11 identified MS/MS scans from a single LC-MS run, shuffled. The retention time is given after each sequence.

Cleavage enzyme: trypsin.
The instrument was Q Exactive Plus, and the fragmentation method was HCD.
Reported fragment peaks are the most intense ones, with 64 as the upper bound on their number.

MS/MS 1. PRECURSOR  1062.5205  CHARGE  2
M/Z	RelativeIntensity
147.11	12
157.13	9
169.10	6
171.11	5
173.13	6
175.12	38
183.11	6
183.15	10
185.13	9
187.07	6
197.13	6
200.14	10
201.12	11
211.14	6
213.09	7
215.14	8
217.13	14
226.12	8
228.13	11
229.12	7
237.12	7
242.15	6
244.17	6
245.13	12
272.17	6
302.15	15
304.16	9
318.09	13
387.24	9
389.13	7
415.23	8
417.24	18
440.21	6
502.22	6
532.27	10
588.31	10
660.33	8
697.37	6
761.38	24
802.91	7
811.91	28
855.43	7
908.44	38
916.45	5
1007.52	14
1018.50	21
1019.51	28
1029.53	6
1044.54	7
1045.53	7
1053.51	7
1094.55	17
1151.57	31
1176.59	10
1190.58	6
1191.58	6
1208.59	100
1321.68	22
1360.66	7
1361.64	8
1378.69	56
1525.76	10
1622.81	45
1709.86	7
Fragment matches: 175.12 y1, 304.16 y2, 417.24 y3, 532.27 y4, 660.33 y5, 761.38 y6, 908.44 y7, 1007.52 y8, 1094.55 y9, 1151.57 y10, 1208.59 y11, 1321.68 y12, 1378.69 y13, 1525.76 y14, 1622.81 y15, 811.91 y15^2, 1709.86 y16, 855.43 y16^2, 185.13 b2, 502.22 b5, 916.45 b9, 1190.58 y11-18, 802.91 y15-18^2, 157.13 a2, 1053.51 precursor-18^2, 171.11 internal GL, 187.07 internal AN(+0.98), 201.12 internal DI-28, 217.13 internal PF-28, 228.13 internal GLG, 229.12 internal DI, 245.13 internal PF, 302.15 internal PFG, 318.09 internal N(+0.98)DS, 389.13 internal AN(+0.98)DS, 415.23 internal PFGL, 1191.58 y11-18 iso1
Matches:
1. LAN(+0.98)DSPFGLGGSVFTQDIER 90%
Elution time: 113.5 minutes

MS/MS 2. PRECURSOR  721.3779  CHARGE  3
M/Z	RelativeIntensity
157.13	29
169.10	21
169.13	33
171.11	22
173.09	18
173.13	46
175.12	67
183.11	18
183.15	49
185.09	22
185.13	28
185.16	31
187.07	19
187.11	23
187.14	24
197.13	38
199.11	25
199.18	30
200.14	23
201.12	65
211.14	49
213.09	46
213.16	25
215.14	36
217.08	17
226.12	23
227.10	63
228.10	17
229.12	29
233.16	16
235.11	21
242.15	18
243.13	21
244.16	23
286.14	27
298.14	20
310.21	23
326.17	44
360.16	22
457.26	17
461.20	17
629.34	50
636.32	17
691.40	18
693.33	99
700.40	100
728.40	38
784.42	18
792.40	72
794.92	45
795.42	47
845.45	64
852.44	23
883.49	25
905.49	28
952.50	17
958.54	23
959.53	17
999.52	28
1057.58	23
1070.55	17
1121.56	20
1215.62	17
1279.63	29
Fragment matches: 175.12 y1, 636.32 y5, 693.33 y6, 792.40 y7, 905.49 y8, 1121.56 y10, 1279.63 y12, 794.92 y15^2, 845.45 y16^2, 211.14 b2, 326.17 b3, 784.42 b7, 883.49 b8, 629.34 y6-64, 728.40 y7-64, 952.50 b9-18, 183.15 a2, 310.21 internal PLV, 461.20 internal PDFT, 795.42 y15^2 iso1
Matches:
1. LPDFTPLVSASEIVGAN(+0.98)M(+15.99)KR 95%
Elution time: 113.0 minutes

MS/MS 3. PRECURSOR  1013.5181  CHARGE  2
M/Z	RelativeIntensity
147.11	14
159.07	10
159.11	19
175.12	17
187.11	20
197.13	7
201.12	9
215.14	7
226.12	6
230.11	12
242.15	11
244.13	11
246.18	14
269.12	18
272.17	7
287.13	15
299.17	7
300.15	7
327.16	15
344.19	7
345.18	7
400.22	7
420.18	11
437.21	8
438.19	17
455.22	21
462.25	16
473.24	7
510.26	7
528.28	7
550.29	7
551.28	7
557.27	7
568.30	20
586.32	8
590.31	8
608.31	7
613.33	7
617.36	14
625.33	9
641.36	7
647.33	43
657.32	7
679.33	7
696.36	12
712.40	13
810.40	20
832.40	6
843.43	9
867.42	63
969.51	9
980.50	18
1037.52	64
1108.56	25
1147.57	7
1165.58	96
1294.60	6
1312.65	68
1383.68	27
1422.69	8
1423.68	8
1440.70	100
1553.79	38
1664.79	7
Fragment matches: 147.11 y1, 246.18 y2, 462.25 y4, 590.31 y5, 647.33 y6, 810.40 y7, 867.42 y8, 980.50 y9, 1037.52 y10, 1108.56 y11, 1165.58 y12, 1312.65 y13, 1383.68 y14, 1440.70 y15, 1553.79 y16, 187.11 b2, 244.13 b3, 345.18 b4, 473.24 b5, 586.32 b6, 510.26 y10-18^2, 1147.57 y12-18, 1422.69 y15-18, 1423.68 y15-17, 226.12 b3-18, 327.16 b4-18, 455.22 b5-18, 568.30 b6-18, 625.33 b7-18, 696.36 b8-18, 843.43 b9-18, 159.11 a2, 159.07 internal GT, 230.11 internal TQ, 242.15 internal QL, 269.12 internal GTQ-18, 287.13 internal GTQ, 299.17 internal QLG, 400.22 internal GTQL
Matches:
1. SVGTQLGAFGAGLGYGQSEVK 99%
Elution time: 98.0 minutes

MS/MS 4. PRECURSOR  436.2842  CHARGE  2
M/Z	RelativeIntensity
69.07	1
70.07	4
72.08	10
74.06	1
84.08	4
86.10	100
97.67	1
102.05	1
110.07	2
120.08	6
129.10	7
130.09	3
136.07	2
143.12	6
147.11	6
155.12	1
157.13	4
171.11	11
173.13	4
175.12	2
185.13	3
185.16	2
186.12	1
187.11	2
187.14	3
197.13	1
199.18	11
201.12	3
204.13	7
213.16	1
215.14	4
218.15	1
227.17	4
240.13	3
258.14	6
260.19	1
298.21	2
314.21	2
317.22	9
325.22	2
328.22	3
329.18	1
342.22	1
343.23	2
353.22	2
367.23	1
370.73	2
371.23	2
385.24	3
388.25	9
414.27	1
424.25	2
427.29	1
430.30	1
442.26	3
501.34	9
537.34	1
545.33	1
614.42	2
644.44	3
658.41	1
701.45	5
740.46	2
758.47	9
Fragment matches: 147.11 y1, 260.19 y2, 317.22 y3, 388.25 y4, 501.34 y5, 614.42 y6, 701.45 y7, 758.47 y8, 171.11 b2, 258.14 b3, 371.23 b4, 129.10 y1-18, 130.09 y1-17, 342.22 y7-18^2, 740.46 y8-18, 370.73 y8-18^2, 240.13 b3-18, 353.22 b4-18, 537.34 b6-18, 143.12 a2, 343.23 a4, 157.13 internal LA-28, 173.13 internal SI-28, 185.13 internal LA, 199.18 internal IL-28, 201.12 internal SI, 227.17 internal IL, 298.21 internal ILA, 314.21 internal SIL, 385.24 internal SILA, 84.08 immonium K-17, 86.10 immonium L/I
Matches:
1. LGSILAGLK 99%
Elution time: 78.6 minutes

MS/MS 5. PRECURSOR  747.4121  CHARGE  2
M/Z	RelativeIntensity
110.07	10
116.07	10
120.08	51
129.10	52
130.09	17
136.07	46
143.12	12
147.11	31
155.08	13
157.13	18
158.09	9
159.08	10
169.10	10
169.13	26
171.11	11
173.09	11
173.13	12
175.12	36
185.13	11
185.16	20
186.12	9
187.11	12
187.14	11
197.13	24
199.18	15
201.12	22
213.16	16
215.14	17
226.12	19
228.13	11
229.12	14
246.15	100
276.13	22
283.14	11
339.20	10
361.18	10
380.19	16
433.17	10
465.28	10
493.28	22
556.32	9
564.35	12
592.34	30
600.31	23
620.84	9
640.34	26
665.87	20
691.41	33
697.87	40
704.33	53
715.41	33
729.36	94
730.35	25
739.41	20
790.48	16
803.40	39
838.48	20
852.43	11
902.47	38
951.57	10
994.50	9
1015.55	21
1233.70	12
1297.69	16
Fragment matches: 175.12 y1, 246.15 y2, 361.18 y3, 704.33 y6, 803.40 y7, 902.47 y8, 1015.55 y9, 620.84 y11^2, 1297.69 y12, 697.87 y13^2, 197.13 b2, 592.34 b6, 691.41 b7, 790.48 b8, 158.09 y1-17, 640.34 y6-64, 739.41 y7-64, 838.48 y8-64, 665.87 y13-64^2, 169.13 a2, 564.35 a6, 715.41 precursor-64^2, 283.14 internal GPQ, 339.20 internal PQL, 380.19 internal PGPQ, 433.17 internal VM(+15.99)N(+0.98)A, 493.28 internal PGPQL
Matches:
1. VPGPQLVVPVM(+15.99)N(+0.98)AR 90%
2. VPGPQLVVP(+15.99)VMN(+0.98)AR 5%
Elution time: 87.5 minutes

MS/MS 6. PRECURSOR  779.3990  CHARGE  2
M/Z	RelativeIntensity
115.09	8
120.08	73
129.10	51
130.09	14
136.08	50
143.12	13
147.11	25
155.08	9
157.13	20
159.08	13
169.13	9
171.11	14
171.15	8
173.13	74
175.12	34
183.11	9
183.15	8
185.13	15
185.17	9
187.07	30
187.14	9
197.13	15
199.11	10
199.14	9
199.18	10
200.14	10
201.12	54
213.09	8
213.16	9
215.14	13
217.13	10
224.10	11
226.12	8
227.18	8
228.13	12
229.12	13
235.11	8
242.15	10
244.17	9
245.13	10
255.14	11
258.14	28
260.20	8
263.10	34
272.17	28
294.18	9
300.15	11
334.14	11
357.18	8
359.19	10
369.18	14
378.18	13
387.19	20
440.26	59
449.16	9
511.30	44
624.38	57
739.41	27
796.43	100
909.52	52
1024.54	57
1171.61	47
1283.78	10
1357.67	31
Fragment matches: 175.12 y1, 272.17 y2, 440.26 y4, 511.30 y5, 624.38 y6, 739.41 y7, 796.43 y8, 909.52 y9, 1024.54 y10, 1171.61 y11, 1357.67 y13, 201.12 b2, 258.14 b3, 387.19 b4, 255.14 y2-17, 183.11 b2-18, 369.18 b4-18, 173.13 a2, 359.19 a4, 143.12 internal LG-28, 157.13 internal IA-28, 159.08 internal GQ(+0.98)-28, 171.11 internal LG, 185.13 internal IA, 187.07 internal GQ(+0.98), 229.12 internal N(+0.98)L, 235.11 internal FN(+0.98)-28, 263.10 internal FN(+0.98), 300.15 internal LGQ(+0.98), 334.14 internal GQ(+0.98)F, 357.18 internal GDIA, 120.08 immonium F
Matches:
1. SLGQ(+0.98)FN(+0.98)LGDIAPAPR 99%
Elution time: 105.2 minutes

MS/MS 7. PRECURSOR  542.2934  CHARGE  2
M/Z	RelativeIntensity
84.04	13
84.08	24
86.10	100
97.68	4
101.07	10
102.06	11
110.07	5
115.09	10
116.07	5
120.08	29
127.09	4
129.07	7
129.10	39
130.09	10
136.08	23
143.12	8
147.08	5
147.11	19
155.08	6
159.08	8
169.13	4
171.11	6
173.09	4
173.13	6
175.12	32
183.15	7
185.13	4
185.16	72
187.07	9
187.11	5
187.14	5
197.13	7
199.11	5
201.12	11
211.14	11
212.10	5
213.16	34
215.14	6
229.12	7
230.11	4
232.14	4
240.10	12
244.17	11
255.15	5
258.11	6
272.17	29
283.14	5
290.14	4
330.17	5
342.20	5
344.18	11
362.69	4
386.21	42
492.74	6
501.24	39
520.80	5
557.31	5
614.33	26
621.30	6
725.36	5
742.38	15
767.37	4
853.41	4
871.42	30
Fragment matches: 175.12 y1, 272.17 y2, 386.21 y3, 501.24 y4, 614.33 y5, 742.38 y6, 871.42 y7, 213.16 b2, 342.20 b3, 255.15 y2-17, 725.36 y6-17, 853.41 y7-18, 185.16 a2, 201.12 internal VE-28, 212.10 internal NP, 229.12 internal VE, 230.11 internal EQ-28, 240.10 internal EQ-18, 258.11 internal EQ, 84.04 immonium E-18, 86.10 immonium L/I, 101.07 immonium Q, 102.06 immonium E
Matches:
1. LVEQLN(+0.98)NPR 95%
Elution time: 38.4 minutes

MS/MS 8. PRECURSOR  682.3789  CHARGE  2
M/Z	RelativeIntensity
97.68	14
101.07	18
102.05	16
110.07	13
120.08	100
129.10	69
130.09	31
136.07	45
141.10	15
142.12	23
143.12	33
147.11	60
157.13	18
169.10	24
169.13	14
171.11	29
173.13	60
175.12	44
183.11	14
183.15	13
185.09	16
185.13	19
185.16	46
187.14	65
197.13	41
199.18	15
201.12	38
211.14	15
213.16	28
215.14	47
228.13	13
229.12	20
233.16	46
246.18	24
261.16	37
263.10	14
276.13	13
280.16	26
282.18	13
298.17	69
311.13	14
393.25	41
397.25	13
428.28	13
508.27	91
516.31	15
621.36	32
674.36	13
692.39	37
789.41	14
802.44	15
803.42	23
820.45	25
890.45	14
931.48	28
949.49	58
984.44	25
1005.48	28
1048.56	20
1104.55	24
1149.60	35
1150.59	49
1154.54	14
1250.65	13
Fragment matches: 147.11 y1, 246.18 y2, 393.25 y3, 508.27 y4, 621.36 y5, 692.39 y6, 820.45 y7, 949.49 y8, 1048.56 y9, 1149.60 y10, 1250.65 y11, 215.14 b2, 129.10 y1-18, 130.09 y1-17, 802.44 y7-18, 803.42 y7-17, 931.48 y8-18, 197.13 b2-18, 298.17 b3-18, 397.25 b4-18, 187.14 a2, 157.13 internal AI-28, 173.13 internal TV-28, 183.11 internal TV-18, 185.13 internal AI, 201.12 internal TV, 229.12 internal VQ(+0.98), 263.10 internal DF, 101.07 immonium Q, 120.08 immonium F
Matches:
1. ITTVQ(+0.98)QAIDFVK 99%
Elution time: 88.0 minutes

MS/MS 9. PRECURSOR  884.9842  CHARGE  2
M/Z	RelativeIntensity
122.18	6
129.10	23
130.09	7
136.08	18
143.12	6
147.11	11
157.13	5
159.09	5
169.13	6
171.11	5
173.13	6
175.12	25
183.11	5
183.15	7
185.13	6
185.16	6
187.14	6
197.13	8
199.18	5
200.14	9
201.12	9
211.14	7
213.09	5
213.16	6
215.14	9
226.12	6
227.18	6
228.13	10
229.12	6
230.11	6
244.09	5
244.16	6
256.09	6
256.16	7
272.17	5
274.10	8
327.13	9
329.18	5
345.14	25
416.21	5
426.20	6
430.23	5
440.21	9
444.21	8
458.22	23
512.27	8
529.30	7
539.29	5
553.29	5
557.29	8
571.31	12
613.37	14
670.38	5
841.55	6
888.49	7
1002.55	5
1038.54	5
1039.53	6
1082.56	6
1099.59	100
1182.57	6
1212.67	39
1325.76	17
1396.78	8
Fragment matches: 175.12 y1, 613.37 y5, 888.49 y7, 1002.55 y8, 1099.59 y9, 1212.67 y10, 1325.76 y11, 1396.78 y12, 444.21 b5, 557.29 b6, 670.38 b7, 1082.56 y9-17, 426.20 b5-18, 539.29 b6-18, 416.21 a5, 529.30 a6, 230.11 internal SAA, 256.09 internal N(+0.98)SA-18, 256.16 internal AAI, 274.10 internal N(+0.98)SA, 345.14 internal N(+0.98)SAA
Matches:
1. VN(+0.98)SAAILPNFQPILDR 95%
Elution time: 115.2 minutes

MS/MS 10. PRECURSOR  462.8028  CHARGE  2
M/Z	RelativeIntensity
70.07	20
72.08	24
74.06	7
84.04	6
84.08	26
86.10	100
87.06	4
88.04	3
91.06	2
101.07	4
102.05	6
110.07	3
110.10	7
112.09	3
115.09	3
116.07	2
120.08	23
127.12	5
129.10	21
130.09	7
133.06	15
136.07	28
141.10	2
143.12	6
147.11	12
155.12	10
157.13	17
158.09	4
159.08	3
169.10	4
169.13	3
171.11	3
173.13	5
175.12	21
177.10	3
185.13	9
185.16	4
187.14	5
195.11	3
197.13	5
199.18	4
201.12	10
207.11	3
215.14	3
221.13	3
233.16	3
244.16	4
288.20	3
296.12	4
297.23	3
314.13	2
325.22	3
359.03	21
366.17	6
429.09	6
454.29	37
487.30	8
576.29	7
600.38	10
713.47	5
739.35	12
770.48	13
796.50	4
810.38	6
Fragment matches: 175.12 y1, 288.20 y2, 487.30 y4, 600.38 y5, 713.47 y6, 770.48 y7, 155.12 b1, 325.22 b3, 158.09 y1-17, 195.11 b2-17, 127.12 a1, 297.23 a3, 454.29 precursor-17^2, 84.04 immonium Q-17, 84.08 immonium K-17, 86.10 immonium L/I, 101.07 immonium Q, 112.09 immonium R-17
Matches:
1. (+26.02)-KGIIAQIR 85%
2. another sequence or form 15%
Elution time: 50.2 minutes

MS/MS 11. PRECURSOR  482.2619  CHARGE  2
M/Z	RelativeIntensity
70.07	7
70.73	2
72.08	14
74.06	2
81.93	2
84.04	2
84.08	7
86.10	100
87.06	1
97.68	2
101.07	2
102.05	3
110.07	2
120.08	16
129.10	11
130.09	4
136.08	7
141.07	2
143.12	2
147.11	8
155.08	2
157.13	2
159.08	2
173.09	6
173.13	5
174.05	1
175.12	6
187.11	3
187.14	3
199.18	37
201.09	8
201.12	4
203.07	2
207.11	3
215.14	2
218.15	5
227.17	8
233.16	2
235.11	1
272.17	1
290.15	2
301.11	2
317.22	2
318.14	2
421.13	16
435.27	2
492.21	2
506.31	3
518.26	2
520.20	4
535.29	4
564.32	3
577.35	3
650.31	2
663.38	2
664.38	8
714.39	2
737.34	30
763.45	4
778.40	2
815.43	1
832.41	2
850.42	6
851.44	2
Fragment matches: 147.11 y1, 218.15 y2, 317.22 y3, 535.29 y4, 650.31 y5, 737.34 y6, 850.42 y7, 227.17 b2, 129.10 y1-18, 130.09 y1-17, 201.12 y2-17, 518.26 y4-17, 199.18 a2, 203.07 internal SD, 290.15 internal W(+31.99)V-28, 318.14 internal W(+31.99)V, 421.13 internal SDW(+31.99), 520.20 internal SDW(+31.99)V, 72.08 immonium V, 84.08 immonium K-17, 86.10 immonium L/I
Matches:
1. LLSDW(+31.99)VAK 90%
Elution time: 66.3 minutes